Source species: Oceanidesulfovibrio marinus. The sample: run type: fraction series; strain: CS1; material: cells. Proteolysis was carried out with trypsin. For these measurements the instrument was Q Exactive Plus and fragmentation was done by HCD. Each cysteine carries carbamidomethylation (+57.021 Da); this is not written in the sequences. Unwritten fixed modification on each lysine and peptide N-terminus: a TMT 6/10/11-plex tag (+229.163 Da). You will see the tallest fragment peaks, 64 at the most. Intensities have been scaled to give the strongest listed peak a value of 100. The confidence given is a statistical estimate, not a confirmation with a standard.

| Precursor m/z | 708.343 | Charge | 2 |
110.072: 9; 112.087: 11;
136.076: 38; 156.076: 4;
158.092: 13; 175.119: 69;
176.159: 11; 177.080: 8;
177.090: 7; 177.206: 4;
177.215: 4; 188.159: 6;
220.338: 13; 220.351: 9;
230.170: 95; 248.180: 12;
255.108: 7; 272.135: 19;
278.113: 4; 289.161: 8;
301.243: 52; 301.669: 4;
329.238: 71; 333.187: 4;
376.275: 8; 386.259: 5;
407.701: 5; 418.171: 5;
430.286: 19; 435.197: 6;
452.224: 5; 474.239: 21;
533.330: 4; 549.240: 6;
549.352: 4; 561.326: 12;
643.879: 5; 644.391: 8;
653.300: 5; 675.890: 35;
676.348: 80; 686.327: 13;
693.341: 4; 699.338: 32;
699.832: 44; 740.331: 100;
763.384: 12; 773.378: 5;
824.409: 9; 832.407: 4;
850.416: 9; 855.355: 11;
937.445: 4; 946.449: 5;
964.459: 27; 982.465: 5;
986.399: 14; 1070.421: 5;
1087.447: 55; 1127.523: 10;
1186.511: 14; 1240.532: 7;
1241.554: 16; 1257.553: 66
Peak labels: 175.12 = y1, 289.16 = y2, 452.22 = y3, 653.30 = y5, 740.33 = y6, 855.36 = y7, 986.40 = y8, 1087.45 = y9, 329.24 = b1, 430.29 = b2, 561.33 = b3, 676.35 = b4, 763.38 = b5, 850.42 = b6, 964.46 = b7, 1127.52 = b8, 1241.55 = b9, 158.09 = y1-NH3, 272.14 = y2-NH3, 435.20 = y3-NH3, 549.24 = y4-NH3, 1070.42 = y9-NH3, 832.41 = b6-H2O, 946.45 = b7-H2O, 301.24 = a1, 533.33 = a3, 699.34 = precursor-H2O++, 699.83 = precursor-NH3++, 278.11 = internal NY, 112.09 = immonium R-NH3, 136.08 = immonium Y, 230.17 = whole tag
Peptide: VTMDSSNYNR (0.99)
Molecular formula: C55[13C]4H95N16[15N]O21S
Calculated monoisotopic mass: 1414.6714 Da
Bond coverage: 9 of 9
Source protein: C4-dicarboxylate ABC transporter (DQK91_17960, A0A6P1ZCY8)
Taxon: Oceanidesulfovibrio marinus
Stretches of unproven order: none